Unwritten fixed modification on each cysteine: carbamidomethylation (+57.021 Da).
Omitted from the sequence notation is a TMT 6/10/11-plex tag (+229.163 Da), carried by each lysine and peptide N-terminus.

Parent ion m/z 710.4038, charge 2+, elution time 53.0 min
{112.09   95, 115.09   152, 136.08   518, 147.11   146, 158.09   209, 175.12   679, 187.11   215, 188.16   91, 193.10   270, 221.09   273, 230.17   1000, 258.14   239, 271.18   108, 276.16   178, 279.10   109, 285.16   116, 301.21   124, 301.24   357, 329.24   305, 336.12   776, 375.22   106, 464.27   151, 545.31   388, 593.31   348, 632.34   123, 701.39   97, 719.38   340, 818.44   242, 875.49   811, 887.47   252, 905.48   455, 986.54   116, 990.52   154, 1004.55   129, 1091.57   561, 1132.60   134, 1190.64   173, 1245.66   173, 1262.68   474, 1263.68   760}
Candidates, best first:
#1 VTDSSVSVQLR (0.99)
Mods: only the fixed ones | Molecular formula: C57[13C]4H107N16[15N]O21 | Monoisotopic mass: 1418.7932 Da | Error: -0.1 ppm | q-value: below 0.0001 | From protein: F-box only protein 50 (NCCRP1, Q6ZVX7) | Protein positions: 264-274 | Protein's organism: Homo sapiens | Order not fixed by the main ion series: none
Annotation: 175.12 (y1), 875.49 (y8), 990.52 (y9), 1091.57 (y10), 329.24 (b1), 545.31 (b3), 632.34 (b4), 719.38 (b5), 818.44 (b6), 905.48 (b7), 1004.55 (b8), 1132.60 (b9), 158.09 (y1-NH3), 271.18 (y2-NH3), 887.47 (b7-H2O), 986.54 (b8-H2O), 301.24 (a1), 187.11 (internal SV), 112.09 (immonium R-NH3), 230.17 (tag ion)

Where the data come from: Organism of origin: Homo sapiens. Cleavage enzyme: trypsin. MS2 fragmentation method: HCD.